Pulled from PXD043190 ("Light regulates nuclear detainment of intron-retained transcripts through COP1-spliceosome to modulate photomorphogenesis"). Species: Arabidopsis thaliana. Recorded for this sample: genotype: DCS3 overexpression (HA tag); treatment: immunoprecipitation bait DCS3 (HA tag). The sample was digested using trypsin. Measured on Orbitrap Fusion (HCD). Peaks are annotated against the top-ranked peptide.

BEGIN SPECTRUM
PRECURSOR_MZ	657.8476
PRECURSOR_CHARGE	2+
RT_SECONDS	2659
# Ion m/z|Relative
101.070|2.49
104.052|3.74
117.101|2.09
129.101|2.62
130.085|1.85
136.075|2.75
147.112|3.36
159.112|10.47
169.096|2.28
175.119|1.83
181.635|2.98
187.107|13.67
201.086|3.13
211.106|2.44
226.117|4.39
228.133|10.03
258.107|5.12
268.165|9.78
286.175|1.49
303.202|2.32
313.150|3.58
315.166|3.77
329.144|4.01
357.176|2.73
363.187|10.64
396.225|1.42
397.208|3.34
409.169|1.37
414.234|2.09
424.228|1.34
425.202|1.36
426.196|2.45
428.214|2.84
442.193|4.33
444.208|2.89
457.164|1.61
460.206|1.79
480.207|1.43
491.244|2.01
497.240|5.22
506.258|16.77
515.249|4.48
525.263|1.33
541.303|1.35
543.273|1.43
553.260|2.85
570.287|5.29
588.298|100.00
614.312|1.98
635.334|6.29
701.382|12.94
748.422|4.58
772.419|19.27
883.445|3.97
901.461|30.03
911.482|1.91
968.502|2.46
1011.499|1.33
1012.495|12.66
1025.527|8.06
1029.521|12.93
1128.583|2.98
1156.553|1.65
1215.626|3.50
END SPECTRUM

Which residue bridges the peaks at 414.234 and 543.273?
Gap: 129.039 | Match: glutamate (E) | Residue mass: 129.043

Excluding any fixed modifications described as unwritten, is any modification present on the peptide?
None to report.

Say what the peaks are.
101.070 imm. Q
129.101 y(1)-18
130.085 y(1)-17
147.112 y(1)
159.112 a(2)
169.096 b(2)-18
187.107 b(2)
201.086 internal-EA
226.117 internal-PQ
228.133 internal-VQ
258.107 internal-QE
268.165 b(3)-18
286.175 b(3)
313.150 internal-PQS
315.166 internal-SVQ
329.144 internal-QEA
357.176 internal-VQE
363.187 y(3)
396.225 b(4)-18
397.208 b(4)-17
414.234 b(4)
428.214 internal-VQEA
442.193 internal-PQSE
444.208 internal-SVQE
491.244 y(4)
506.258 y(9)-18^2
525.263 b(5)-18
543.273 b(5)
570.287 y(5)-18
588.298 y(5)
614.312 b(6)
701.382 y(6)
772.419 y(7)
883.445 y(8)-18
901.461 y(8)
1011.499 y(9)-18
1012.495 y(9)-17
1029.521 y(9)
1128.583 y(10)
1215.626 y(11)

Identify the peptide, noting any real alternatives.
* VSVQEAIPQSEK - 99%

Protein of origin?
Pentatricopeptide repeat-containing protein At4g16390, chloroplastic (P67, Q8GWE0), residues 57 to 68; it is shared, with other genes numbering 2.

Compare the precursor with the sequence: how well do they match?
That is an error of -1.6 ppm, since the calculated m/z is 657.8486.